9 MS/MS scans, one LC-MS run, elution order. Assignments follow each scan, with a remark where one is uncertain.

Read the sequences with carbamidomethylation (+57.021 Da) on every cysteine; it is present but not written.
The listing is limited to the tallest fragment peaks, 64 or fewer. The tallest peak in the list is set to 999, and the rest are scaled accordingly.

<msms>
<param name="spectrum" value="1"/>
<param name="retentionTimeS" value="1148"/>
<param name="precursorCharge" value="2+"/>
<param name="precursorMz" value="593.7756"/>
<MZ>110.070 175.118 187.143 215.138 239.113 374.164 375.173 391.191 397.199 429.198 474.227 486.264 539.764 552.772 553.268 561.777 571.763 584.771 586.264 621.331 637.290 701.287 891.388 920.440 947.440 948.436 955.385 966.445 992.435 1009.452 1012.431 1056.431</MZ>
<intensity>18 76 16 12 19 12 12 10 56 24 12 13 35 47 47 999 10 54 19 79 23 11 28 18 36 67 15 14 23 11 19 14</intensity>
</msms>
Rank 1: LTDRYM[Oxidation]SER
How sure: high
Also possible: nothing close
Error: -6.9 ppm | Matched intensity: 77% | Protein's organism: Flavobacterium johnsoniae
Labelled peaks:
175.12 → y1
187.14 → a2
215.14 → b2
374.16 → y3-NH3
391.19 → y3
397.20 → y6-CH4SO++
429.20 → y6++
474.23 → y4-CH4SO
486.26 → b4
561.78 → prec-CH4SO++
584.77 → prec-H2O++
637.29 → y5-CH4SO
701.29 → y5
948.44 → b8-CH4SO
955.39 → y7-NH3
1012.43 → b8
1056.43 → y8-NH3

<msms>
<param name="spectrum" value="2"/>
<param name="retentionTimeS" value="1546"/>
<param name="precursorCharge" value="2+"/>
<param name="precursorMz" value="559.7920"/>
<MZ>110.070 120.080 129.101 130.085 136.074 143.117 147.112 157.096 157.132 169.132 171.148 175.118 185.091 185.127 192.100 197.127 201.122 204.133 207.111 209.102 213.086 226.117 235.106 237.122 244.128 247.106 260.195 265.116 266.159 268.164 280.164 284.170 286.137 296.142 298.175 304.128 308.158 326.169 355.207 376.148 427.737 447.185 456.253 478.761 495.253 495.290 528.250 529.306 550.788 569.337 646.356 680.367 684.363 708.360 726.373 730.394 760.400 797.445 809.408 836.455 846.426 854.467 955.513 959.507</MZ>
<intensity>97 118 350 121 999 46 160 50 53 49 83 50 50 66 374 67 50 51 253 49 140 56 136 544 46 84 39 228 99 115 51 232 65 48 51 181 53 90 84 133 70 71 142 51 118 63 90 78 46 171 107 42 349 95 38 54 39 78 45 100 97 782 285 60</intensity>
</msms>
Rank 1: YTGLDLTAHK
How sure: very high
Also possible: nothing close
Error: -6.5 ppm | Matched intensity: 61% | Protein's organism: Flavobacterium johnsoniae
Labelled peaks:
110.07 → immonium H
129.10 → y1-H2O
130.09 → y1-NH3
136.07 → immonium Y
147.11 → y1
209.10 → int. AH
237.12 → a2
247.11 → b2-H2O
265.12 → b2
266.16 → y2-H2O
284.17 → y2
286.14 → int. GLD
304.13 → b3-H2O
355.21 → y3
427.74 → y8++
456.25 → y4
550.79 → prec-H2O++
569.34 → y5
684.36 → y6
797.45 → y7
836.46 → y8-H2O
854.47 → y8
955.51 → y9

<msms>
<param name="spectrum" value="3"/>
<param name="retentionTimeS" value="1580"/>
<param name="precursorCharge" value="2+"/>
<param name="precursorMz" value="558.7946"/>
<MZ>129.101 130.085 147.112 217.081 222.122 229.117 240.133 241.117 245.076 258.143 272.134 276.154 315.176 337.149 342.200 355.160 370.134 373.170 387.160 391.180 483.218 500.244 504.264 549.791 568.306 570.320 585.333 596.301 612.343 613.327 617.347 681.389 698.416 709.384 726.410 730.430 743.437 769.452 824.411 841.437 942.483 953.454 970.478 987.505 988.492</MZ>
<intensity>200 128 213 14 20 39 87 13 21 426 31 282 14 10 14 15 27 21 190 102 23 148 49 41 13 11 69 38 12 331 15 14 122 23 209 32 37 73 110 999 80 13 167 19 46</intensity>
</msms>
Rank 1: RDDLLLDEK
How sure: very high
Also possible: nothing close
Error: -6.8 ppm | Matched intensity: 92% | Protein's organism: Flavobacterium johnsoniae
Labelled peaks:
129.10 → y1-H2O
130.09 → y1-NH3
147.11 → y1
217.08 → int. DE-CO
229.12 → int. DL
245.08 → int. DE
258.14 → y2-H2O
272.13 → b2
276.15 → y2
342.20 → int. DLL
370.13 → b3-NH3
373.17 → y3-H2O
387.16 → b3
391.18 → y3
483.22 → b4-NH3
500.24 → b4
504.26 → y4
549.79 → prec-H2O++
585.33 → a5
596.30 → b5-NH3
613.33 → b5
617.35 → y5
698.42 → a6
709.38 → b6-NH3
726.41 → b6
730.43 → y6
824.41 → b7-NH3
841.44 → b7
942.48 → a8
953.45 → b8-NH3
970.48 → b8

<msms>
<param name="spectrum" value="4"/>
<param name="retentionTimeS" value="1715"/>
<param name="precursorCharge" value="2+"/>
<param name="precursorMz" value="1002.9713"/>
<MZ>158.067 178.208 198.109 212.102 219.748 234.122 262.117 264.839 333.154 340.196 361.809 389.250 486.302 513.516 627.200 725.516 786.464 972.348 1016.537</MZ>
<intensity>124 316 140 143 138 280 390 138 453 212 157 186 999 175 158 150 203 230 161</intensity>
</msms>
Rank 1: NFAAGM[Oxidation]SGGVAYVYDPNKK
How sure: low
Also possible: nothing close
Labelled peaks:
212.10 → int. PN
234.12 → a2
262.12 → b2
333.15 → b3
340.20 → int. PNK
389.25 → y3
486.30 → y4

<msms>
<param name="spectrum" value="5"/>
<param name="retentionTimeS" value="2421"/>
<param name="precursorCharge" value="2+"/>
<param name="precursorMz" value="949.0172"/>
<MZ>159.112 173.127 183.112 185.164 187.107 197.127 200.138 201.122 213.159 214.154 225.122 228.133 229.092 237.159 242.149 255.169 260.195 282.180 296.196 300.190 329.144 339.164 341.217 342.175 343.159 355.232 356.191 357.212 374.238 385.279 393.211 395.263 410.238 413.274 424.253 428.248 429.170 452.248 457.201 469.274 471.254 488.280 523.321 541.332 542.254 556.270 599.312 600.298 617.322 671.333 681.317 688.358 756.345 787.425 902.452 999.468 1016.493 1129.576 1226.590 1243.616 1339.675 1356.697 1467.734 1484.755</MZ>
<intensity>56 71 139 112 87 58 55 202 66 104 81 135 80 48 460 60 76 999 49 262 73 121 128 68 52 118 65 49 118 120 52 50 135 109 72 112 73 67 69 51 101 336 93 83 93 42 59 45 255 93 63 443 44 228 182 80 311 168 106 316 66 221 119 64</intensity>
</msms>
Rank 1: ISVIQLNLNDVAENNLK
How sure: very high
Also possible: nothing close
Error: -6.2 ppm | Matched intensity: 88% | Protein's organism: Flavobacterium johnsoniae
Labelled peaks:
159.11 → int. SV-CO
173.13 → a2
183.11 → b2-H2O
185.16 → int. VI-CO
187.11 → int. SV
200.14 → int. LN-CO
201.12 → b2
213.16 → int. VI
214.15 → int. IQ-CO
228.13 → int. LN
229.09 → int. NN
242.15 → int. IQ
260.20 → y2
282.18 → b3-H2O
300.19 → b3
329.14 → int. NDV
341.22 → int. VIQ
342.18 → int. NLN
343.16 → int. LND
355.23 → int. IQL
356.19 → int. QLN
357.21 → y3-NH3
374.24 → y3
385.28 → a4
395.26 → b4-H2O
413.27 → b4
428.25 → int. SVIQ
429.17 → int. AENN
457.20 → int. NLND
469.27 → int. IQLN
471.25 → y4-NH3
488.28 → y4
523.32 → b5-H2O
541.33 → b5
599.31 → y5-H2O
600.30 → y5-NH3
617.32 → y5
671.33 → y6-NH3
688.36 → y6
787.43 → y7
902.45 → y8
999.47 → y9-NH3
1016.49 → y9
1129.58 → y10
1226.59 → y11-NH3
1243.62 → y11
1339.68 → y12-NH3
1356.70 → y12
1467.73 → y13-NH3
1484.76 → y13

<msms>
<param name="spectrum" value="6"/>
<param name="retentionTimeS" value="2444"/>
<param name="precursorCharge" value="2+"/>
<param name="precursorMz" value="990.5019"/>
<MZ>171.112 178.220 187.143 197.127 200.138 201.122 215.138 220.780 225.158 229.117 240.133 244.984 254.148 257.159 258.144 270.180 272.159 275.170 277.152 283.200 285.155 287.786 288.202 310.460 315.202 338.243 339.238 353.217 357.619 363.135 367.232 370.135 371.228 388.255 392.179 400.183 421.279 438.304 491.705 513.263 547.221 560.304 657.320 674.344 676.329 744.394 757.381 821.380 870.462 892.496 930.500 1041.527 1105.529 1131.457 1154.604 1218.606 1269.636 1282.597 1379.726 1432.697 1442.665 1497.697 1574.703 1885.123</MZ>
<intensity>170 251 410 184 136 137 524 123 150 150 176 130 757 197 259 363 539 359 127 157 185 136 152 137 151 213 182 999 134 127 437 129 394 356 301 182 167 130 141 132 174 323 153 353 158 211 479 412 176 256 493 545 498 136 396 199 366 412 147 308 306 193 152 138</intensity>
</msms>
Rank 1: VGLTLYDLGNIM[Oxidation]NGDIQK
How sure: very high
Also possible: nothing close
Error: -7.1 ppm | Matched intensity: 52% | Protein's organism: Flavobacterium johnsoniae
Labelled peaks:
254.15 → int. GLT-H2O
257.16 → y2-H2O
258.14 → y2-NH3
270.18 → b3
272.16 → int. GLT
275.17 → y2
285.16 → int. LGN
353.22 → b4-H2O
371.23 → b4
388.26 → y3
392.18 → int. LYD
400.18 → int. DLGN
560.30 → y5
657.32 → y6-NH3
674.34 → y6
744.39 → b7-H2O
757.38 → y7-CH4SO
821.38 → y7
870.46 → y8-CH4SO
1041.53 → y10-CH4SO
1105.53 → y10
1218.61 → y11
1269.64 → y12-CH4SO
1432.70 → y13-CH4SO

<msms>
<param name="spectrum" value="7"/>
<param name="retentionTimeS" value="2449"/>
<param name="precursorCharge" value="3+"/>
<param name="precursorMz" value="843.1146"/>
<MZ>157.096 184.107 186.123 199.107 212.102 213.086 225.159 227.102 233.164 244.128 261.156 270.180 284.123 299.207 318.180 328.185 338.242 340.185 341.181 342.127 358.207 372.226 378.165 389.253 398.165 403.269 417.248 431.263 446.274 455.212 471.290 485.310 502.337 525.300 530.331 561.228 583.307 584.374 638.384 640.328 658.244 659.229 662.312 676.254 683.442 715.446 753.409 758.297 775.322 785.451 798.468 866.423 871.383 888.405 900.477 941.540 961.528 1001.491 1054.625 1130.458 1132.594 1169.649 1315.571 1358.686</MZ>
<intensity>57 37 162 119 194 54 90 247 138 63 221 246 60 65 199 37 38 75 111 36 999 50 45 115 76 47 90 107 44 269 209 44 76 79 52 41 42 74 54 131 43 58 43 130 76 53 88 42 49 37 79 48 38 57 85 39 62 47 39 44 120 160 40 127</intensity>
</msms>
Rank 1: VGLFLGKPEIDPEGNYDVLLPNK
How sure: very high
Also possible: nothing close
Error: -5.9 ppm | Matched intensity: 78% | Protein's organism: Flavobacterium johnsoniae
Labelled peaks:
157.10 → b2
184.11 → int. PN-CO
186.12 → int. GK
199.11 → int. PE-CO
212.10 → int. PN
213.09 → int. DP
227.10 → int. PE
244.13 → y2-NH3
261.16 → y2
270.18 → b3
284.12 → int. PEG
299.21 → int. LGK
318.18 → int. GLF
328.19 → int. DVL
340.19 → int. PEI
341.18 → y3-NH3
342.13 → int. DPE
358.21 → y3
378.17 → int. YDV
389.25 → a4
398.17 → int. PEGN
417.25 → b4
431.26 → int. GLFL
446.27 → int. FLGK
455.21 → int. PEID
471.29 → y4
502.34 → a5
530.33 → b5
561.23 → int. PEGNY
584.37 → y5
676.25 → int. PEGNYD
683.44 → y6
715.45 → b7
798.47 → y7
941.54 → b9
961.53 → y8
1054.63 → b10
1132.59 → y10
1169.65 → b11
1358.69 → y12

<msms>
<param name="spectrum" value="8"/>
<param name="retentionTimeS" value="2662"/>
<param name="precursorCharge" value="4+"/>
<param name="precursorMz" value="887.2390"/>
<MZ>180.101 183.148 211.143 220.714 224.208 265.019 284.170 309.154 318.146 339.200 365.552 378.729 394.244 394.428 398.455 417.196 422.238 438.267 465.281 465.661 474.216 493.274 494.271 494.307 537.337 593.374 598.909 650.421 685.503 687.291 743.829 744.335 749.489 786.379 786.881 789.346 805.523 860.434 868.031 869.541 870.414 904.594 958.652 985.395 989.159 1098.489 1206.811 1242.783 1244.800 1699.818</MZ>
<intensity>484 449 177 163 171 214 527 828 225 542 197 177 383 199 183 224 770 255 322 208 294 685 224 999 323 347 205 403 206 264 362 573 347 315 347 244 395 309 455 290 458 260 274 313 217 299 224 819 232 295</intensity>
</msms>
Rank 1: LM[Oxidation]GALIMTHSDDQGLVLPPNLAPIQVVIVPIHK
How sure: moderate
Also possible: LMGALIM[Oxidation]THSDDQGLVLPPNLAPIQVVIVPIHK, very low
Too few site-determining ions to place the modification firmly.
Protein's organism: Flavobacterium johnsoniae
Labelled peaks under the best match:
284.17 → y2
309.15 → int. PPN
318.15 → b3
339.20 → int. PIQ
422.24 → int. LPPN
438.27 → b5-CH4SO
493.27 → int. PPNLA
494.31 → y4
537.34 → int. PIQVV
593.37 → y5
650.42 → int. PIQVVI
743.83 → b14++
744.34 → b14++ isotope
805.52 → y7
868.03 → y16++
904.59 → y8
1242.78 → y11

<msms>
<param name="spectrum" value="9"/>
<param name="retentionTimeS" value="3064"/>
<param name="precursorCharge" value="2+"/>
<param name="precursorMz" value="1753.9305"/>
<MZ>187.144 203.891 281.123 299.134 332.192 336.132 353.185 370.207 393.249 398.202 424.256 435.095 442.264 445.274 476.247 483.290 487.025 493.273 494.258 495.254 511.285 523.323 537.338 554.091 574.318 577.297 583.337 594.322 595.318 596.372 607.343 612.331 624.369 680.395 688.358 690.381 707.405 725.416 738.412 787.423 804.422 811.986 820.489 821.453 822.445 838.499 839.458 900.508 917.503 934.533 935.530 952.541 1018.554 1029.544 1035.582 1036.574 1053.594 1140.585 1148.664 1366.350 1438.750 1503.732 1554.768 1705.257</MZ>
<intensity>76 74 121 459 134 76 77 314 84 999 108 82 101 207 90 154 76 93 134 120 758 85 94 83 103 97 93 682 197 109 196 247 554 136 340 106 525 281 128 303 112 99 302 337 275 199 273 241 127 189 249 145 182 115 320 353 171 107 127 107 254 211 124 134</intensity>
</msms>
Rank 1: TLPSNVLINTIPLISSLNNPTM[Oxidation]QEIVNELNAK
How sure: high
Also possible: nothing close
Error: -6.8 ppm | Matched intensity: 61% | Protein's organism: Flavobacterium johnsoniae
Labelled peaks:
187.14 → a2
281.12 → int. PSN-H2O
299.13 → int. PSN
332.19 → y3
398.20 → int. PSNV
442.26 → int. LINT
445.27 → y4
495.25 → b5-H2O
511.29 → int. PSNVL
574.32 → y5
594.32 → b6-H2O
612.33 → b6
624.37 → int. PSNVLI
688.36 → y6
707.41 → b7-H2O
725.42 → b7
787.42 → y7
820.49 → b8-H2O
838.50 → b8
900.51 → y8
934.53 → b9-H2O
952.54 → b9
1029.54 → y9
1035.58 → b10-H2O
1053.59 → b10
1140.59 → y10-NH3
1148.66 → b11-H2O
1438.75 → y13-CH4SO

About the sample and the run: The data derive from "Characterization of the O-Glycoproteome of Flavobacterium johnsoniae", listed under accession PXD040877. This one is from Flavobacterium johnsoniae UW101. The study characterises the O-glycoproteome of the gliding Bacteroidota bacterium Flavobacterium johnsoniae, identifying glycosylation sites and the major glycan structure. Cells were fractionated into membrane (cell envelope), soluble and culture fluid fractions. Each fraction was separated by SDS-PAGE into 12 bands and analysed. Protease: trypsin. The instrument used was Orbitrap Fusion Lumos.